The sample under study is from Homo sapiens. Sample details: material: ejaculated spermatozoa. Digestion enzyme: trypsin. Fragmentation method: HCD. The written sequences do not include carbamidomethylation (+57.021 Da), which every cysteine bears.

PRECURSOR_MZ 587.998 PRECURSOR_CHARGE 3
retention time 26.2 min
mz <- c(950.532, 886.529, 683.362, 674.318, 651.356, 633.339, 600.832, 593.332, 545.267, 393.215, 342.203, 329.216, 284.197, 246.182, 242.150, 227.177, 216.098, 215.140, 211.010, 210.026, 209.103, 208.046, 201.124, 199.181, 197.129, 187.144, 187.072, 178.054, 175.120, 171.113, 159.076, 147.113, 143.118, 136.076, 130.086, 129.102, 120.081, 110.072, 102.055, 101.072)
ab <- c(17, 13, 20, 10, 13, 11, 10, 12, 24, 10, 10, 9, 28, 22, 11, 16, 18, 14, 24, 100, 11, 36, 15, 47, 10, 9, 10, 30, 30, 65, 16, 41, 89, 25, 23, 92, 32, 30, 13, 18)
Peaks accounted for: y1 +K (147.113); y2 +V (246.182); y3 +M(ox) (393.215); y5 +TV (593.332); y9 (950.532); y13++ (683.362); b2 +AV (171.113); b3 +L (284.197); y1-H2O (129.102); y1-NH3 (130.086); y3-CH4SO (329.216); y13-CH4SO++ (651.356); a2 (143.118); Imm-Q (101.072); Imm-E (102.055)
First choice: AVLLTGEQGTAKTVM(ox)VK
Posterior probability: 0.99
Chemical formula: C76H136N20O25S | Calculated mass: 1760.9706 Da | Matched intensity: 46% | Protein match: Dynein axonemal heavy chain 8 (DNAH8, Q96JB1) | Residues: 2451-2467